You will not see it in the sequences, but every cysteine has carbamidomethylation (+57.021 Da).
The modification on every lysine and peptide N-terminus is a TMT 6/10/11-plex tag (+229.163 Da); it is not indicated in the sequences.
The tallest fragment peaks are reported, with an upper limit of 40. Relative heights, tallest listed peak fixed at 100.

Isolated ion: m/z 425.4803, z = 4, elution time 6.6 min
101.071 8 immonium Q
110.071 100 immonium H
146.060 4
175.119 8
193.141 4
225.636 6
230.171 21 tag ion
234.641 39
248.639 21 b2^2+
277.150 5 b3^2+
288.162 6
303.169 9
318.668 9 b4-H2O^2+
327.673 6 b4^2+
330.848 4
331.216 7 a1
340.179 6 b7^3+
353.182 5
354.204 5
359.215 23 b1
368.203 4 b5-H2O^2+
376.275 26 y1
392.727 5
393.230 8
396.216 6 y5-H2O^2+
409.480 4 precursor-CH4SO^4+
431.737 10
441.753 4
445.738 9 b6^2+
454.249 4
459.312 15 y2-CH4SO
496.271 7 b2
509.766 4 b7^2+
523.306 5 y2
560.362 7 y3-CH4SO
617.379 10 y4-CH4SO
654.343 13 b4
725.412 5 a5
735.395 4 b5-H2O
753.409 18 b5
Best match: EHGTVHQGTM(ox)K
Estimated probability: 0.99
Modifications: oxidation on M10
Calculated mass: 1697.8925 Da
Cleavages seen: 9 of 10
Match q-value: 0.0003
Observed mass: 1697.892 Da
Order not fixed by the main ion series: G8-T9

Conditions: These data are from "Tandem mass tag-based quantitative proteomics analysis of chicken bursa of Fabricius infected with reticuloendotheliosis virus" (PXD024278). Sample organism: Gallus gallus. Sample conditions: strain: specific-pathogen-free chicken; material: bursa of Fabricius; fraction: 8. The digestion used trypsin. MS/MS on Q Exactive Plus, fragmentation by HCD.